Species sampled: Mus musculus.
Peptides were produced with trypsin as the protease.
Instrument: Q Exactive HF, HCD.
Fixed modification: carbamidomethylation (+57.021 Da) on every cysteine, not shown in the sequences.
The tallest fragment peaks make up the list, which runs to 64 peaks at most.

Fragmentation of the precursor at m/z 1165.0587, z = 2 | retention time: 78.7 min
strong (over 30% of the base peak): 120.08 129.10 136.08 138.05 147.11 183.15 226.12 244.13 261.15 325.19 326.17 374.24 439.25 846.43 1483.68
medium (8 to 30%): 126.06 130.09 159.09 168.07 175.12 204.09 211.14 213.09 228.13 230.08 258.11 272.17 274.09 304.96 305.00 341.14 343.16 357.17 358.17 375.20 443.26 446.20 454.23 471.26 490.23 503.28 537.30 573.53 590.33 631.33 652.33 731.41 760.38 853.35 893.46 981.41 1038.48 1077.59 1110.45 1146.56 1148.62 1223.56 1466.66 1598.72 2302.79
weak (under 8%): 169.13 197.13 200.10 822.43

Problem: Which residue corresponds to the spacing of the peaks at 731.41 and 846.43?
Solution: The peaks are 115.02 apart, matching aspartate (D) with residue mass 115.03.

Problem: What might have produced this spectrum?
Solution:
- KDNIFIDPGYQMFEQELNK | 98%

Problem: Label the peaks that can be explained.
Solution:
120.08 immonium F
129.10 y1-18
130.09 y1-17
136.08 immonium Y
147.11 y1
213.09 int DP
226.12 b2-18
228.13 int NI
230.08 int DN
244.13 b2
258.11 int EQ
261.15 y2
326.17 int IDP
341.14 b3-17
343.16 int DNI
358.17 b3
374.24 y3
443.26 a4
446.20 int PGYQ
454.23 b4-17
471.26 b4
490.23 int DNIF
503.28 y4
631.33 y5
731.41 b6
760.38 y6
846.43 b7
1038.48 y8
1146.56 b10-17
1466.66 y12-17
1483.68 y12
1598.72 y13

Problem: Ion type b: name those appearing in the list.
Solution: b2, b3, b4, b6 and b7.